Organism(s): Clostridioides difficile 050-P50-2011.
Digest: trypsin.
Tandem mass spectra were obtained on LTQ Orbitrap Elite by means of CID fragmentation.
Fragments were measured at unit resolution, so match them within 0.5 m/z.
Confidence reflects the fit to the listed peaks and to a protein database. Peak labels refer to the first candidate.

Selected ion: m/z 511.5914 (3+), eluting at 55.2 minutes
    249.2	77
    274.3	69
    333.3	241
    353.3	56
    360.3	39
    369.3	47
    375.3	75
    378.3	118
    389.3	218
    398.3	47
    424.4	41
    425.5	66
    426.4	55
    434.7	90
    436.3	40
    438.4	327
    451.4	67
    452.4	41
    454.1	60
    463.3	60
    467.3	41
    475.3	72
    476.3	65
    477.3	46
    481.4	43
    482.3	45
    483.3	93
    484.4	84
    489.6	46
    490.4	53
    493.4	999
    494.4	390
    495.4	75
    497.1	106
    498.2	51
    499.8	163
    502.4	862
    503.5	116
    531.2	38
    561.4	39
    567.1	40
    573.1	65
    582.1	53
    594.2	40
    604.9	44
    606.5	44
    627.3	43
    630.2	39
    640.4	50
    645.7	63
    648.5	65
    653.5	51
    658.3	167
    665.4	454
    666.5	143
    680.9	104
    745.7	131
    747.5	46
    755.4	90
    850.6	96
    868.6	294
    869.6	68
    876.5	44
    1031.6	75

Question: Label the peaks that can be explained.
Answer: 274.3 is y2 +VR | 389.3 is y3 +D | 502.4 is y4 +L | 665.4 is y5 +Y | 333.3 is y5++ | 438.4 is y7++ +PL | 658.3 is b7 | 755.4 is b8 +P | 378.3 is b8++ | 868.6 is b9 +L | 434.7 is b9++ | 1031.6 is b10 +Y | 648.5 is y5-NH3 | 353.3 is b4-H2O | 640.4 is b7-H2O | 850.6 is b9-H2O | 503.5 is y4 iso1 | 666.5 is y5 iso1 | 869.6 is b9 iso1

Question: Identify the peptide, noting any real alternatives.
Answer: EPGSTGEPLYLDVR (prob. 99%)

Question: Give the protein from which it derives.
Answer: Pyruvate:ferredoxin oxidoreductase (pfo, A0AAX3GYE8), residues 332 to 345; the same sequence is also encoded elsewhere (other genes: 1).

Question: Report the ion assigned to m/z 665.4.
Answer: Ion y5 is the peak at m/z 665.4: the last 5 residues (YLDVR), charge 1+.

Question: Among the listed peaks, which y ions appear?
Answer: y2, y3, y4, y5 and y7.

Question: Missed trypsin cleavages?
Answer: None present.